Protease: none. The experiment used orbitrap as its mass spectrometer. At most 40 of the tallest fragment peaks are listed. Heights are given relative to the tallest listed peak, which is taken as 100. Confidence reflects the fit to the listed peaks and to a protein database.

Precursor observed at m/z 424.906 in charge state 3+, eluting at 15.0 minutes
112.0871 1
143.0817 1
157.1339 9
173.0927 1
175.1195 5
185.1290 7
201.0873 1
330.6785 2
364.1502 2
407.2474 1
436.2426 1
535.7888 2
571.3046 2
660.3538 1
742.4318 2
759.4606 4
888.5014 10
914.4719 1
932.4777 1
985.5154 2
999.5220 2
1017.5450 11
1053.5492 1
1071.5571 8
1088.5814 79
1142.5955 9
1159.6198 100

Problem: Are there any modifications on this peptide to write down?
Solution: No, nothing to report.

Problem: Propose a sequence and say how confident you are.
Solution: IAAEEQTAKRR (confidence 99%)

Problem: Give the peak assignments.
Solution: 175.1195 = y1 | 759.4606 = y6 | 888.5014 = y7 | 1017.5450 = y8 | 1088.5814 = y9 | 1159.6198 = y10 | 185.1290 = b2 | 742.4318 = y6-NH3 | 436.2426 = y7-NH3²⁺ | 1071.5571 = y9-NH3 | 535.7888 = y9-H2O²⁺ | 1142.5955 = y10-NH3 | 571.3046 = y10-H2O²⁺ | 157.1339 = a2 | 143.0817 = internal-AA | 173.0927 = internal-TA | 201.0873 = internal-AE | 112.0871 = imm R-NH3

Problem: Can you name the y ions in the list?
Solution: y1, y6, y7, y8, y9 and y10.